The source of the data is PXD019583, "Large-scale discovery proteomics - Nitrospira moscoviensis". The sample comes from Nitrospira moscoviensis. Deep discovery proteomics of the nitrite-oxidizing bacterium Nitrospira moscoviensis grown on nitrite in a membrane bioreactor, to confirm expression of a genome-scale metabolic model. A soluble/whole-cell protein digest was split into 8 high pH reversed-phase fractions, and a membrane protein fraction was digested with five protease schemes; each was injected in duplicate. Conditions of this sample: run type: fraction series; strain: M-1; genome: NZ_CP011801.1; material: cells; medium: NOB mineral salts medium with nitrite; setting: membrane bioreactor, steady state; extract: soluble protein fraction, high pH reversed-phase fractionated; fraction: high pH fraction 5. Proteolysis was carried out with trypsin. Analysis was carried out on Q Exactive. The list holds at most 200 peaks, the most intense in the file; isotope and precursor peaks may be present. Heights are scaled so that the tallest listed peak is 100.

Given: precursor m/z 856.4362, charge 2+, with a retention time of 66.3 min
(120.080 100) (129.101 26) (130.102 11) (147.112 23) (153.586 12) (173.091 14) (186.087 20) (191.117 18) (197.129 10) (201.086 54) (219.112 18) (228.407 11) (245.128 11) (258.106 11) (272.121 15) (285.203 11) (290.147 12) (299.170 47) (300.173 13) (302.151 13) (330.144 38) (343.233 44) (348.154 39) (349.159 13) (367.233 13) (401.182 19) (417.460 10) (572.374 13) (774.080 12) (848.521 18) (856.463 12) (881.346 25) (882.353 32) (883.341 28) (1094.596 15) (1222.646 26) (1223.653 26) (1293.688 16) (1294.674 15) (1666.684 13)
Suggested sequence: EAFAAGAMDYITKPVK
Posterior probability: 99%
Competing matches: nothing close
Modifications: none
Precursor error: -4.2 ppm
Explained intensity: 62%
Species: Nitrospira moscoviensis
Observed mass: 1710.858 Da
Fragment annotation:
147.11	y1
343.23	y3
572.37	y5
848.52	y7
1094.60	y9
1222.65	y11
1293.69	y12
201.09	b2
348.15	b3
129.10	y1-18
330.14	b3-18
401.18	b4-18
173.09	a2
191.12	internal-AF-28
197.13	internal-PV
219.11	internal-AF
290.15	internal-AFA
120.08	imm(F)
349.16	b3 M+1
1223.65	y11 M+1